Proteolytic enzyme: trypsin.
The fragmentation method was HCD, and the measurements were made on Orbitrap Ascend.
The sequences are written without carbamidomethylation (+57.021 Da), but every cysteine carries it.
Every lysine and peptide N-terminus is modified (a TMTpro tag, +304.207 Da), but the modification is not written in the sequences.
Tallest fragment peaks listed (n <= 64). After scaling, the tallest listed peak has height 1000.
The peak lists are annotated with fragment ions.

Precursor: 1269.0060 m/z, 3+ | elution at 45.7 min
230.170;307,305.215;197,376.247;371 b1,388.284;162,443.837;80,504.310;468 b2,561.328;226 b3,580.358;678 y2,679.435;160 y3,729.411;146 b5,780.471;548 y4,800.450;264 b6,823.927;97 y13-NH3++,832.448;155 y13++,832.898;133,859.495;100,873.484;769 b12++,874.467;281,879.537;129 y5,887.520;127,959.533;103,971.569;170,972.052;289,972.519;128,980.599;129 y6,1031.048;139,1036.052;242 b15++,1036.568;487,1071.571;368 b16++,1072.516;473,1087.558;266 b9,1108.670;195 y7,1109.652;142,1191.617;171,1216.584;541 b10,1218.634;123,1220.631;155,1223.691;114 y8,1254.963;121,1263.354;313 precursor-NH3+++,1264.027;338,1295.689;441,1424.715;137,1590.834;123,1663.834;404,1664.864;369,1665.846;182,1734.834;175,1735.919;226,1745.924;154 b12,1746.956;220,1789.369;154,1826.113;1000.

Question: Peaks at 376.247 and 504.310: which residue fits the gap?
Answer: Peak-to-peak difference 128.063; matches glutamine (Q), residue mass 128.059.

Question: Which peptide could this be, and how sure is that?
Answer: AQGPAASAEEPKPVEAPAANSDQTVTVKE
Confidence in the match: 0.99

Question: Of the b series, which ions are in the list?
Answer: b1, b2, b3, b5, b6, b9, b10, b12, b15 and b16.

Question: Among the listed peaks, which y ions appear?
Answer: y2, y3, y4, y5, y6, y7, y8 and y13.